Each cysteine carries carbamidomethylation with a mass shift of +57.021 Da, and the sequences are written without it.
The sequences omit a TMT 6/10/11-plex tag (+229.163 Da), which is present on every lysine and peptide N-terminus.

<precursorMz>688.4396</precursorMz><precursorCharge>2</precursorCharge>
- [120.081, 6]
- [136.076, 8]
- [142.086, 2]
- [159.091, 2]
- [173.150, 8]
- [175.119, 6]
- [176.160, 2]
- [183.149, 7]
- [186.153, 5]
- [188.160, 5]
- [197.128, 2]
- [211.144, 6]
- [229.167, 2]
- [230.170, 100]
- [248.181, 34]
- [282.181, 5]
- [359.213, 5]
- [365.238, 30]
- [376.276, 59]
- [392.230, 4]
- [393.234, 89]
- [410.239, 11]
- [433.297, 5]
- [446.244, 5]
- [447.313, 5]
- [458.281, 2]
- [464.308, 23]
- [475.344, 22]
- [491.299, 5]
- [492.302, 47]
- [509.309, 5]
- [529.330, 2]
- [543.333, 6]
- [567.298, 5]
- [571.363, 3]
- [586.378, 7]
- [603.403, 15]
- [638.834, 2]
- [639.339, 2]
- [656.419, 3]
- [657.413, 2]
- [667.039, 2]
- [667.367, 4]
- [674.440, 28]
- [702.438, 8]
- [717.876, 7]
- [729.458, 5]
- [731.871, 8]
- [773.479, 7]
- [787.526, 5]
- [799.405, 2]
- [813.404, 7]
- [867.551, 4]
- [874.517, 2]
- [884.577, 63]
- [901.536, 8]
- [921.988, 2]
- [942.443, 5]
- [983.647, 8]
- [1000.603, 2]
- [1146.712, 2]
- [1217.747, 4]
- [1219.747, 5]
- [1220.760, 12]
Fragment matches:
y1 +K 376.276
y2 +V 475.344
y3 +Q 603.403
y4 +A 674.440
y5 +I 787.526
y6 +P 884.577
y7 +V 983.647
b1 +Y 393.234
b2 +V 492.302
b4 +PI 702.438
b5 +A 773.479
b6 +Q 901.536
b7 +V 1000.603
y3-NH3 586.378
y4-NH3 657.413
y6-NH3 867.551
a1 365.238
a2 464.308
int(PI-CO) 183.149
int(VP) 197.128
int(PI) 211.144
int(PIA) 282.181
int(PIAQ) 410.239
int(PIAQV) 509.309
immonium Y 136.076
tag ion 230.170
Putative peptide: YVPIAQVK, probability 99%
Modified residues: only the fixed ones
Bond coverage: 7 of 7
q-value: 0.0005
Protein: Transmembrane glycoprotein NMB (GPNMB, Q14956)
Neutral mass: 1374.865 Da

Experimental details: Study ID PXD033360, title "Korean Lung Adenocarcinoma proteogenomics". Species of origin: Homo sapiens. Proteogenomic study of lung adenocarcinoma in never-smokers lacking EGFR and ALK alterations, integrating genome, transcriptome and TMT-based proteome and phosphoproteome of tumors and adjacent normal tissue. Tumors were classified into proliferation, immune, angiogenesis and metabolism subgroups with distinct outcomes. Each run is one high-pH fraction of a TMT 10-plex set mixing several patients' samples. Experimental condition: material: lung tissue; clinical group: never-smoker lung adenocarcinoma without EGFR or ALK alteration; extract: tryptic peptides, high-pH reversed-phase fraction, global proteome; fraction: 22. The proteins were cleaved with trypsin. Fragment spectra were generated by HCD and measured on Q Exactive.